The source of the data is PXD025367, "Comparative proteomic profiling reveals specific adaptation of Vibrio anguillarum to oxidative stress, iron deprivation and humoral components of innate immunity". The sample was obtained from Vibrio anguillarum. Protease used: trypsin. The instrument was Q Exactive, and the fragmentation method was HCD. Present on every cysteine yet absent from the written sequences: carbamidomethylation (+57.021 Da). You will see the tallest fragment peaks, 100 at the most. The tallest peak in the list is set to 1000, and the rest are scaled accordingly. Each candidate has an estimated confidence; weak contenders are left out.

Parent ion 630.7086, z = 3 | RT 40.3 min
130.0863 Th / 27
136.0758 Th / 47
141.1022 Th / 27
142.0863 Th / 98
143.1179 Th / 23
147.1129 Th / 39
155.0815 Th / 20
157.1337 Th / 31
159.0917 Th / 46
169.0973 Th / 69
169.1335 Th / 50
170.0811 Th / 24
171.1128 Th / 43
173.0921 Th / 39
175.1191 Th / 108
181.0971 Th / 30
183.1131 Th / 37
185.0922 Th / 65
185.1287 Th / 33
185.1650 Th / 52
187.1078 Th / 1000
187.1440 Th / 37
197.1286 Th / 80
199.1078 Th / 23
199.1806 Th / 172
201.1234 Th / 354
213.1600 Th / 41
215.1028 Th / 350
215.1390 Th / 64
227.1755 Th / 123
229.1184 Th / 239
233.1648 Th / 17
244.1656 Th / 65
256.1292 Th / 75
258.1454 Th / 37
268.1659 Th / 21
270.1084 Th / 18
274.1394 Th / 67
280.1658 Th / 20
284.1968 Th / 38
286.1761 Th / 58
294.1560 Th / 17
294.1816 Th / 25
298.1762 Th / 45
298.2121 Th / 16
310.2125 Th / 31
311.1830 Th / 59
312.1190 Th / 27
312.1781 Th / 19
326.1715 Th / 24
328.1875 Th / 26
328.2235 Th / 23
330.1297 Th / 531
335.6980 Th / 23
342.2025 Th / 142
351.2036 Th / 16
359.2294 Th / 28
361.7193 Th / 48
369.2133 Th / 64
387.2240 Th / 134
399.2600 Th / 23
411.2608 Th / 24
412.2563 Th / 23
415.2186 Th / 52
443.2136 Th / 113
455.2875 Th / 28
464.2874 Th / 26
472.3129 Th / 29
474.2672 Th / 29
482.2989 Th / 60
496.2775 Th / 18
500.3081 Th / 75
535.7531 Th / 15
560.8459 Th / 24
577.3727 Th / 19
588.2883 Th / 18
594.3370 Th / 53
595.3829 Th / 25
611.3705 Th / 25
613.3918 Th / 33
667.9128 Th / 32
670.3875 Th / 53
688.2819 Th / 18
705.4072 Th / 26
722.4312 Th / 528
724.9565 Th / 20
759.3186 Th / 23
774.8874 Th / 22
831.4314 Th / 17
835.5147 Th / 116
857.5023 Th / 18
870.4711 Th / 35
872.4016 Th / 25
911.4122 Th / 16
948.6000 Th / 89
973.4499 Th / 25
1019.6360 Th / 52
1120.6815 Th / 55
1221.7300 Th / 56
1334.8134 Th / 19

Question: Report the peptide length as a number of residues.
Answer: A total of 18 residues.

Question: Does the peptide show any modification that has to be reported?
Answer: Nope.

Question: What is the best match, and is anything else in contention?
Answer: DVDIIITTALIPGRPAPK, near certain

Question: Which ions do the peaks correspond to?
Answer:
* 130.0863 = y1-NH3
* 141.1022 = internal PA-CO
* 147.1129 = y1
* 155.0815 = internal PG
* 157.1337 = internal AL-CO
* 169.0973 = internal PA
* 173.0921 = internal TA
* 185.1287 = internal AL
* 187.1078 = a2
* 187.1440 = internal IT-CO
* 197.1286 = internal IT-H2O
* 199.1806 = internal II-CO
* 201.1234 = internal DI-CO
* 215.1028 = b2
* 215.1390 = internal IT
* 227.1755 = internal II
* 229.1184 = internal DI
* 244.1656 = y2
* 256.1292 = internal TTA-H2O
* 268.1659 = internal IPG
* 274.1394 = internal TTA
* 286.1761 = internal TAL
* 298.1762 = y3-NH3
* 298.2121 = internal ALI
* 310.2125 = internal IIT-H2O
* 311.1830 = internal PGR
* 312.1190 = b3-H2O
* 328.1875 = internal VDI
* 328.2235 = internal IIT
* 330.1297 = b3
* 342.2025 = internal DII
* 361.7193 = y7++
* 387.2240 = internal ITTA
* 399.2600 = internal TALI
* 412.2563 = y4
* 415.2186 = a4
* 443.2136 = b4
* 455.2875 = internal DIII
* 560.8459 = y11++
* 611.3705 = y12++
* 667.9128 = y13++
* 705.4072 = y7-NH3
* 722.4312 = y7
* 835.5147 = y8
* 948.6000 = y9
* 1019.6360 = y10
* 1120.6815 = y11
* 1221.7300 = y12
* 1334.8134 = y13

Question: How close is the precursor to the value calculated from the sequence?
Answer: The m/z should be 630.7068 in theory, so the error is +2.8 ppm.

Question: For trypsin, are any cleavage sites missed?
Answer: Count: 0.